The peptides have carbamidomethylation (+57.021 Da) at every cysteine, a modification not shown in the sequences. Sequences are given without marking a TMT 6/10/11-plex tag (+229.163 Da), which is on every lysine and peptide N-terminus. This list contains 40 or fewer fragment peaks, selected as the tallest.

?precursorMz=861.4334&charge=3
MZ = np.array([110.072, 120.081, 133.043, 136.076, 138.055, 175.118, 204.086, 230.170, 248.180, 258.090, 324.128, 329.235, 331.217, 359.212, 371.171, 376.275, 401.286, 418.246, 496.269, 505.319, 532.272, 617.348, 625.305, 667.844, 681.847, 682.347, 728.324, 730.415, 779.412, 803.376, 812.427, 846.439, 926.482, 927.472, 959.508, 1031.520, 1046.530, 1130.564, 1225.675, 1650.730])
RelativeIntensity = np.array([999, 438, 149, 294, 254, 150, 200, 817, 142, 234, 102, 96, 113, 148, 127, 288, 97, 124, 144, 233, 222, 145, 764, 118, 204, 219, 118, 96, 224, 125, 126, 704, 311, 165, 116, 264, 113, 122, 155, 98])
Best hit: AETFTFHADICTLPEDEK, 98%
Molecular formula: C109[13C]8H178N24[15N]2O37S
Precursor error: +0.3 ppm
Share of listed intensity explained: 61%
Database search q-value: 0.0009
Protein's organism: Equus caballus
Neutral mass: 2581.278 Da
Residues the ladder does not order: A1-T5, A8-D9, C11-L13, P14-D16
Ion assignments: 376.275 = y1+, 505.319 = y2+, 846.439 = y5+, 779.412 = b5+, 926.482 = b6+, 532.272 = b7++, 625.305 = b9++, 681.847 = b10++, 803.376 = b12-H2O++, 324.128 = int(HAD), 110.072 = immonium H, 120.081 = immonium F, 133.043 = immonium C(cam), 230.170 = tag ion, 682.347 = b10++ isotope

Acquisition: Source species: Equus caballus. Sample details: material: saliva; mixed conditions: acute abdominal disease and healthy horses with pooled internal standard. enzyme=trypsin. The peptides were measured on Q Exactive Plus.